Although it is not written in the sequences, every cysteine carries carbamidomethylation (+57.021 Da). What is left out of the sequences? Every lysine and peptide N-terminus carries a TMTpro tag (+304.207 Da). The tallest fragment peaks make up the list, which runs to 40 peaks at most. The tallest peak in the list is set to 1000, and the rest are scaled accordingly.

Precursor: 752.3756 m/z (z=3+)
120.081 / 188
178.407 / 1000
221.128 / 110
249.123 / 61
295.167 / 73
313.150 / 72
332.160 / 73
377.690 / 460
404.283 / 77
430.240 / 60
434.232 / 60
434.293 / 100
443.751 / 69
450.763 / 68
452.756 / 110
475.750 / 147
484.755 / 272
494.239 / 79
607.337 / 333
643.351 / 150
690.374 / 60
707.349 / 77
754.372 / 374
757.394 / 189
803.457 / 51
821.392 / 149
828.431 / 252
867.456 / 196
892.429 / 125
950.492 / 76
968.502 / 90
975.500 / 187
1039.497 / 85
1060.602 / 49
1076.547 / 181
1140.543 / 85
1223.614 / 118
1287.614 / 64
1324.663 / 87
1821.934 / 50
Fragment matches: 494.239 is y(4)+; 707.349 is y(7)+; 821.392 is y(8)+; 892.429 is y(9)+; 1039.497 is y(10)+; 1140.543 is y(11)+; 1287.614 is y(12)+; 607.337 is b(3)+; 754.372 is b(4)+; 867.456 is b(5)+; 968.502 is b(6)+; 430.240 is y(4)-CH4SO+; 643.351 is y(7)-CH4SO+; 757.394 is y(8)-CH4SO+; 828.431 is y(9)-CH4SO+; 975.500 is y(10)-CH4SO+; 1076.547 is y(11)-CH4SO+; 1223.614 is y(12)-CH4SO+; 1324.663 is y(13)-CH4SO+; 690.374 is b(4)-CH4SO+; 803.457 is b(5)-CH4SO+; 950.492 is b(6)-H2O+; 120.081 is F immonium
Leading candidate: SSQM(+15.99)ITFTFANGGVATM(+15.99)R
Estimated probability: 0.99
Modified residues: oxidation on M4 and oxidation on M17
Theoretical neutral mass: 2254.1047 Da
Mass error: +0.1 ppm
Bond coverage: 10 of 17
Order taken from the database: S1-Q3, G12-V14, A15-R18

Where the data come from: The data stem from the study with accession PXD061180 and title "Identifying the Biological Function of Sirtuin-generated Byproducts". Organism(s): Homo sapiens. Recorded for this sample: strain: HCT116; material: cell lysate; extract: soluble fraction after 48-58 °C heat gradient; multiplexed treatments: water control, O-acetyl-ADP-ribose, ADP-ribose, nicotinamide, NAD, AMP (1 mM each). Digested with trypsin. Acquisition: HCD on Orbitrap Fusion Lumos.